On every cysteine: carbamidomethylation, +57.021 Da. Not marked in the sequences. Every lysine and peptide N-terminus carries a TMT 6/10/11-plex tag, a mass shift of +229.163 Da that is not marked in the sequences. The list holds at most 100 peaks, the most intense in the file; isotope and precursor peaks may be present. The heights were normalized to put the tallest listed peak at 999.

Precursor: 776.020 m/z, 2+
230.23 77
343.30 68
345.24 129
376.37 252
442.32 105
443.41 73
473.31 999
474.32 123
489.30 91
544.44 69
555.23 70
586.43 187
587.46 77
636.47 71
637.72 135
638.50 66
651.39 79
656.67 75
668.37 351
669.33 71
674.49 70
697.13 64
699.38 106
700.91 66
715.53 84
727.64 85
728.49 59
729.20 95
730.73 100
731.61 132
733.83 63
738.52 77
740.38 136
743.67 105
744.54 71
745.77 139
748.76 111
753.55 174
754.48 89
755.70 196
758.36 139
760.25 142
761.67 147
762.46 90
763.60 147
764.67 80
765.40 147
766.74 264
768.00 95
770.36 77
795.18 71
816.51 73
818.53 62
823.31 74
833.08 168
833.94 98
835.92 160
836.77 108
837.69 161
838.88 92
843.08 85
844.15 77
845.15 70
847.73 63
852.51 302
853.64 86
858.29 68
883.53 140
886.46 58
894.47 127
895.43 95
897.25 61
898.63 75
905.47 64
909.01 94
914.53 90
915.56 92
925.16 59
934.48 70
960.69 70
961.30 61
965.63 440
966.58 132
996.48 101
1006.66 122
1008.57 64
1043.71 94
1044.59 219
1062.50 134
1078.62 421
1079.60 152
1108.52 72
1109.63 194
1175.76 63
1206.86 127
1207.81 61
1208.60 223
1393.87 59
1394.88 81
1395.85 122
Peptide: DPLLLAIIPK
How sure: 0.99
Competing matches: none found
PTMs: only the fixed ones | Molecular formula: C69[13C]8H133N13[15N]2O17 | Calculated mass: 1550.0213 Da | Explained intensity: 38% | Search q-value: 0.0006 | Species: Homo sapiens | Residues the ladder does not order: L5-A6
Ions assigned:
- b1, 345.24
- y1, 376.37
- b2 or y6 2+, 442.32
- y2, 473.31
- y2 M+1, 474.32
- b3, 555.23
- y3, 586.43
- y3 M+1, 587.46
- b4-NH3, 651.39
- b4, 668.37
- b4 M+1, 669.33
- y4, 699.38
- b6, 852.51
- b6 M+1, 853.64
- y6, 883.53
- b7, 965.63
- b7 M+1, 966.58
- b8, 1078.62
- b8 M+1, 1079.60
- y8, 1109.63
- b9, 1175.76
- y9, 1206.86
- y9 M+1, 1207.81

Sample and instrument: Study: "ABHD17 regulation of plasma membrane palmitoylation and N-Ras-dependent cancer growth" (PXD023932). Sample organism: Homo sapiens. The sample: strain: OCI-AML3; material: cells. The protease used was trypsin. Fragmentation: CID. Fragment masses are of low resolution, good to about 0.5 m/z.